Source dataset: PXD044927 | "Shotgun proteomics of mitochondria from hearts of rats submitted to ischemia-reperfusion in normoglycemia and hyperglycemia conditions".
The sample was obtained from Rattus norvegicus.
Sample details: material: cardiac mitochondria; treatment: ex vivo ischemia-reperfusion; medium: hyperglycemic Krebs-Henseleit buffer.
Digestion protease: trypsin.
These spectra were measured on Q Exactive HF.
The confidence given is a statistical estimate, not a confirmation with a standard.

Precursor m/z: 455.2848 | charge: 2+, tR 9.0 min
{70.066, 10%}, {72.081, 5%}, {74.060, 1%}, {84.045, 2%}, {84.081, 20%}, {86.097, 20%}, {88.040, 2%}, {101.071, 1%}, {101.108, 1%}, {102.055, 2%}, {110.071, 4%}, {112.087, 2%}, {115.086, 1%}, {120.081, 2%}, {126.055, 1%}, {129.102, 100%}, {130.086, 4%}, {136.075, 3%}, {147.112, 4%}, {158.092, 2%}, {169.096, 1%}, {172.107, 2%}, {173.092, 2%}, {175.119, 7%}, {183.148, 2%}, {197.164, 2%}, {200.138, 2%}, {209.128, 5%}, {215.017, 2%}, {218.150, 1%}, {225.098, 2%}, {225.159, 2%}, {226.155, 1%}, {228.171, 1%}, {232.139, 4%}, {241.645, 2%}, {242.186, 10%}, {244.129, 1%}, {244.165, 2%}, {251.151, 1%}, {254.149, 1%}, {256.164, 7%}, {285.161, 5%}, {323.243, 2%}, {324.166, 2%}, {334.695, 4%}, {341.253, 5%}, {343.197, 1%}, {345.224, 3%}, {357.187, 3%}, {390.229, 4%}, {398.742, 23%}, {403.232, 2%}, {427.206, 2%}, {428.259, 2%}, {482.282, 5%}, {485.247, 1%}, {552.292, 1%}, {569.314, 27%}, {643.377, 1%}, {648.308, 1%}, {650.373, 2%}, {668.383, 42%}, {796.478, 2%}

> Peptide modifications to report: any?
No, none.

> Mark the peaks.
y1	175.12
y2	232.14
y3	345.22
y4	482.28
y4^2+	241.65
y5	569.31
y5^2+	285.16
y6	668.38
y6^2+	334.70
y7	796.48
y7^2+	398.74
b2	242.19
b3	341.25
y1-NH3	158.09
y5-NH3	552.29
y6-H2O	650.37
y7-NH3^2+	390.23
b2-NH3	225.16
b3-H2O	323.24
internal SH	225.10
internal KV	228.17
internal HI	251.15
internal VSH	324.17
imm. V	72.08
imm. K-NH3	84.08
imm. L/I	86.10
imm. K	101.11
imm. H	110.07
imm. R-NH3	112.09

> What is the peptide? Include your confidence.
IKVSHIGR
Confidence: confident

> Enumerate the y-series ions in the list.
y1, y2, y3, y4, y5, y6 and y7.

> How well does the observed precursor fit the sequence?
The error is -0.6 ppm relative to the theoretical m/z of 455.2851.